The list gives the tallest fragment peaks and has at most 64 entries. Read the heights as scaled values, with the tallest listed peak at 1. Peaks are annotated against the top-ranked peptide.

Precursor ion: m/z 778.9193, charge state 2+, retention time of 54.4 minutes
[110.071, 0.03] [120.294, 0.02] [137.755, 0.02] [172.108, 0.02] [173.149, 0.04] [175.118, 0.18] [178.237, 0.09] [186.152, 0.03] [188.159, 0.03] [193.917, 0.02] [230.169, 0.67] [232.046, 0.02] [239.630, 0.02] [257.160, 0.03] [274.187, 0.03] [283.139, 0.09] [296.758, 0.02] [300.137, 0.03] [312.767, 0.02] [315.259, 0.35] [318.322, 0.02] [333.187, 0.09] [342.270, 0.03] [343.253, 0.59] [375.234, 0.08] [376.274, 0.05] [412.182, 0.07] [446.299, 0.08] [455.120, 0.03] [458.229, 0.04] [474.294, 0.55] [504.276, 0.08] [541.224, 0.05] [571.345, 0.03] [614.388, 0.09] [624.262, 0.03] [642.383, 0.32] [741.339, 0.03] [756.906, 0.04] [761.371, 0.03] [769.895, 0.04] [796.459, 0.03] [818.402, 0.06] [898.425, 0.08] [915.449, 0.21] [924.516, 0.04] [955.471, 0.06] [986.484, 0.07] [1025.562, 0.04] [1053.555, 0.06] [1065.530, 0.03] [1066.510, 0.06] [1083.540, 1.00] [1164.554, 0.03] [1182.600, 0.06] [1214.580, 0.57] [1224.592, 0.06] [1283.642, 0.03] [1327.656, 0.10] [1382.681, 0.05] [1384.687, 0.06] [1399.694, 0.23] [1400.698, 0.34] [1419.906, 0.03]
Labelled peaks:
- 175.118: y1 +R
- 274.187: y2 +V
- 375.234: y3 +T
- 504.276: y4 +E
- 761.371: y6 +QE
- 818.402: y7 +G
- 915.449: y8 +P
- 458.229: y8++
- 986.484: y9 +A
- 1083.540: y10 +P
- 1214.580: y11 +M
- 343.253: b1 +[+229.1629]-I
- 474.294: b2 +M
- 571.345: b3 +P
- 642.383: b4 +A
- 796.459: b6 +PG
- 924.516: b7 +Q
- 1053.555: b8 +E
- 1182.600: b9 +E
- 1283.642: b10 +T
- 257.160: y2-NH3
- 898.425: y8-NH3
- 1065.530: y10-H2O
- 1066.510: y10-NH3
- 315.259: a1
- 446.299: a2
- 614.388: a4
- 1025.562: a8
- 283.139: internal PGQ
- 300.137: internal MPA
- 412.182: internal PGQE
- 541.224: internal PGQEE
- 230.169: tag ion
Leading candidate: [+229.1629]-IMPAPGQEETVR - 99%
Modifications: a TMT 6/10/11-plex tag on the N-terminus | Chemical formula: C64[13C]4H114N17[15N]O21S | Monoisotopic mass: 1555.8231 Da | Precursor error: +0.6 ppm | Share of listed intensity explained: 77% | Bond coverage: 11 of 11 | Protein: LIM zinc-binding domain-containing protein (LPP, A0ABI8AAJ6) | Position in protein: 568-579 | Protein's organism: Felis catus | Peptide ends: one end was not made by the enzyme

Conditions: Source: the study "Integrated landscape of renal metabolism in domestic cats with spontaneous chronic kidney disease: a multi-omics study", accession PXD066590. Sample: Felis catus. Conditions of this sample: material: kidney cortex. Proteolysis: trypsin. Which instrument? Orbitrap Fusion Lumos.